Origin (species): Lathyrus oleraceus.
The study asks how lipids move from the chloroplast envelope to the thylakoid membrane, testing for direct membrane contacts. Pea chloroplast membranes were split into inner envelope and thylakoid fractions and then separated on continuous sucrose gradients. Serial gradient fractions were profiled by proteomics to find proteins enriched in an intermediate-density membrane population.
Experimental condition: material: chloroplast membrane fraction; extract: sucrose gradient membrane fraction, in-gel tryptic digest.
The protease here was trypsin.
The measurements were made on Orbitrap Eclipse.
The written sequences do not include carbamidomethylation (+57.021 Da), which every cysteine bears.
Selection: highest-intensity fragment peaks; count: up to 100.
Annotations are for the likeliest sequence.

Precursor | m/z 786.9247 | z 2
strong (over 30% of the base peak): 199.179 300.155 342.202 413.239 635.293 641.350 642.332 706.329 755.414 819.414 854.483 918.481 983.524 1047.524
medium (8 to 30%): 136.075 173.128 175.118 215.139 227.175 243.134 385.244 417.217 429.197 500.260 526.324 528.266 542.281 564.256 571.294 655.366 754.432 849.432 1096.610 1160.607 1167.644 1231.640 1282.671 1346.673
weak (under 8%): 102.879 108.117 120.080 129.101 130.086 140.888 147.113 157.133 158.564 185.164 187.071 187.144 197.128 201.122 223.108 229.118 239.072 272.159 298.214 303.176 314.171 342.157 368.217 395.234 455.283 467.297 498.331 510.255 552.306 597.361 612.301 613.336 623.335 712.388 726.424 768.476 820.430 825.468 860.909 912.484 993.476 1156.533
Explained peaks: y9 at 1047.52, y7 at 819.41, y6 at 706.33, b4 at 413.24, y9-CH4SO at 983.52, b3 at 342.20, y8 at 918.48, y7-CH4SO at 755.41, y5 at 635.29, y6-CH4SO at 642.33, a2 at 199.18, y8-CH4SO at 854.48, int(IDA) at 300.16, y12 at 1346.67, y10 at 1160.61, y5-CH4SO at 571.29, int(DAIE) at 429.20, y12-CH4SO at 1282.67, y10-CH4SO at 1096.61, b6 at 655.37, a4 at 385.24, b2 at 227.18, b5 at 526.32, y4 at 564.26, b7 at 754.43, y11 at 1231.64, int(IE) at 243.13, y3 at 417.22, y11-CH4SO at 1167.64, y1 at 175.12, int(IE-CO) at 215.14, y4-CH4SO at 500.26, a5 at 498.33, int(ID) at 229.12, int(ID-CO) at 201.12, y2 at 303.18, int(AIE) at 314.17, int(IEVL) at 455.28, int(DA) at 187.07
Sequence: IIDAIEVLAAM(ox)NQR - 99%
PTMs: oxidation on M11
Theoretical neutral mass: 1571.8341 Da
Intensity explained: 83%
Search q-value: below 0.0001
Taxon: Pisum sativum